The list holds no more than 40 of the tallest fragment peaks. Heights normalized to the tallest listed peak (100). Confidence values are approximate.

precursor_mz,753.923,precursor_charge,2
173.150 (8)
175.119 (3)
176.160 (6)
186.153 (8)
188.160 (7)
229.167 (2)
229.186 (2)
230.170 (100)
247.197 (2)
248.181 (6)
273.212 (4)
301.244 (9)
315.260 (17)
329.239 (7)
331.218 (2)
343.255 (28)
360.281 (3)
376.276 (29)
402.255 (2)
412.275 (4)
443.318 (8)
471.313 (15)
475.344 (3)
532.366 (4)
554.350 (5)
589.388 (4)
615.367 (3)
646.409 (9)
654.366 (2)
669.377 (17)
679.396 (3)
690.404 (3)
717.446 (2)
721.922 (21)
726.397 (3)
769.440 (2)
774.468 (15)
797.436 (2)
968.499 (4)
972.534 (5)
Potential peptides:
1. (tmt)-LQM(ox)DGAGGGVK(tmt) (confidence 0.99)
Formula: C58[13C]8H113N15[15N]2O20S
Matched intensity: 76%
Backbone bonds with an ion: 9 of 10
Neutral mass: 1505.831 Da
Fragment matches:
- 230.170: cleaved tag
- 315.260: a1
- 343.255: b1
- 376.276: y1
- 443.318: a2
- 471.313: b2
- 475.344: y2
- 532.366: y3
- 554.350: b3-CH4SO
- 589.388: y4
- 646.409: y5
- 669.377: b4-CH4SO
- 717.446: y6
- 721.922: prec-CH4SO^2+
- 726.397: b5-CH4SO
- 774.468: y7
- 797.436: b6-CH4SO
- 968.499: b9-CH4SO
- 972.534: y9-CH4SO

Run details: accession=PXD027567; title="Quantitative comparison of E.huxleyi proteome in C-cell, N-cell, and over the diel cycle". The analysed material came from Emiliania huxleyi. Cells sonicated in SDS buffer, FASP/on-filter tryptic digest, TMT labelling, C18 desalting; nanoLC (EASY-nLC 1000, C18, 4 h gradient) on Q Exactive HF. enzyme=trypsin. Peptides were fragmented with HCD and the spectra were recorded on Q Exactive HF.